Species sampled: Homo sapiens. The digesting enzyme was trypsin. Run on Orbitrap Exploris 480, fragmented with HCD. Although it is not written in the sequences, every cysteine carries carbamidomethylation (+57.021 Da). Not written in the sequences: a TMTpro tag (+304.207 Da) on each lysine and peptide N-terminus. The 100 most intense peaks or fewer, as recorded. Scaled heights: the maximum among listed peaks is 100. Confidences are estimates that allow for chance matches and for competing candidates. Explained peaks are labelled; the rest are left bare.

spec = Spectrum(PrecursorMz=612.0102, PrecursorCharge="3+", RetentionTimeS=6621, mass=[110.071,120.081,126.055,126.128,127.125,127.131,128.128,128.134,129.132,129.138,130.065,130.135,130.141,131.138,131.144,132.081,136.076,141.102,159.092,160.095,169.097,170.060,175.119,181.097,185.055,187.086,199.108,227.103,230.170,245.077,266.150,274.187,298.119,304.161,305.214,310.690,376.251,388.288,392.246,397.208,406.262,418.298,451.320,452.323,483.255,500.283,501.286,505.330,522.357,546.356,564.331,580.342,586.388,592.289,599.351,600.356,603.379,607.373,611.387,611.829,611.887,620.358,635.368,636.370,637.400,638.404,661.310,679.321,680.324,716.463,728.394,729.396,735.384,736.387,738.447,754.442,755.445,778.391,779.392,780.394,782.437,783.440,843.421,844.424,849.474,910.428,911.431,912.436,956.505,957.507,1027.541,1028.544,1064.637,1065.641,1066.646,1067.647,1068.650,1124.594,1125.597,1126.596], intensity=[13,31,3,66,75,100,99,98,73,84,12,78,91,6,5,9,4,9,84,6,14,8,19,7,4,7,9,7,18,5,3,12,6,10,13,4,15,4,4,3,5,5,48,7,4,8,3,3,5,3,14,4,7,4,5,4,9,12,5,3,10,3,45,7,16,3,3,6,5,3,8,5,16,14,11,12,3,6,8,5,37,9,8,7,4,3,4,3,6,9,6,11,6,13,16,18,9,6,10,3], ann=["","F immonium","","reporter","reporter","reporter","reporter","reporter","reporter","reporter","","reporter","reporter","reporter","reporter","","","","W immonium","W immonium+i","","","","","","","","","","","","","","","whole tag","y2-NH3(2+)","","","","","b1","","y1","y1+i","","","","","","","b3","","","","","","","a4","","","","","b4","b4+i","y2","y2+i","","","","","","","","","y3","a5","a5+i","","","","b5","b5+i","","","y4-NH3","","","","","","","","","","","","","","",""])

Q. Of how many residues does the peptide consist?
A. 10 residues in total.

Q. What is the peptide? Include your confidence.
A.
1. TTGAFWQTWK - high, 99%

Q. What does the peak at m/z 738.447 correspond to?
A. Identity of m/z 738.447: y3 - the last 3 residues (TWK), charge 1+.

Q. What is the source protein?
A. Pre-mRNA-splicing factor SYF1 (XAB2, Q9HCS7), residues 699 to 708.

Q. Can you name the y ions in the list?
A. y1, y2 and y3.